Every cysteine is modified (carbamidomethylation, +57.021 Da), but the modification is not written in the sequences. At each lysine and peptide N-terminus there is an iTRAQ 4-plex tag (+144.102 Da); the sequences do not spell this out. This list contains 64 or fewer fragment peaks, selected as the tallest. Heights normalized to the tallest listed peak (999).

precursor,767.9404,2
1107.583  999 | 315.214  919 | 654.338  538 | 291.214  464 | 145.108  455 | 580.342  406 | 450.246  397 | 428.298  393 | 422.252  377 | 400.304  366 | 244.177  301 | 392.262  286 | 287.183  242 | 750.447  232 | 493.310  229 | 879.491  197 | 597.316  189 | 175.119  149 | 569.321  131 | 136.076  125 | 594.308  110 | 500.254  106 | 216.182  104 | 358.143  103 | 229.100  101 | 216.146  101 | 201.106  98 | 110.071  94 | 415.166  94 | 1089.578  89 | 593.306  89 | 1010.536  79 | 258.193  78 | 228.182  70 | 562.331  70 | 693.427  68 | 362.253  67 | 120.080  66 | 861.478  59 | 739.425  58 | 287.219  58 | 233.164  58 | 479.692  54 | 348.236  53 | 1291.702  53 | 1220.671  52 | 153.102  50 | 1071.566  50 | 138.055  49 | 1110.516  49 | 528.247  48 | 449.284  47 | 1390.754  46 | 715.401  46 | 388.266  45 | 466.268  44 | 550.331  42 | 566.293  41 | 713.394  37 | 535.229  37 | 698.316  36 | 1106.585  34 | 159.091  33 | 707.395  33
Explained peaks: y1 (291.214) | y2 (392.262) | y3 (493.310) | y4 (580.342) | y5 (693.427) | y6 (750.447) | y7 (879.491) | y8 (1010.536) | y9 (1107.583) | y10 (1220.671) | y11 (1291.702) | b1 (244.177) | b2 (315.214) | b3 (428.298) | y4-H2O (562.331) | y7-H2O (861.478) | y9-H2O (1089.578) | a1 (216.182) | a2 (287.219) | a3 (400.304) | internal-PM-CO (201.106) | internal-PM (229.100) | internal-PME (358.143) | internal-PMEG (415.166) | internal-PMEGL (528.247) | cleaved tag (145.108)
Top hit: VAIPMEGLSTTK
Probability: 0.99
Formula: C62[13C]6H119N15[15N]2O20S
Calculated mass: 1533.8680 Da
Mass error: -1.1 ppm
Backbone bonds with an ion: 11 of 11
Protein match: Predicted gene 15229 (Gm15229, A0ABJ3HNY8)
Position in protein: 65-76
Observed mass: 1533.866 Da

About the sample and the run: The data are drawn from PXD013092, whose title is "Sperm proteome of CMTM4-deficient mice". Biological source: Mus musculus. Experimental condition: material: sperm; itraq mix: Cmtm4 knockout and wild type. The proteins had been digested by trypsin. Analysis was carried out on Q Exactive.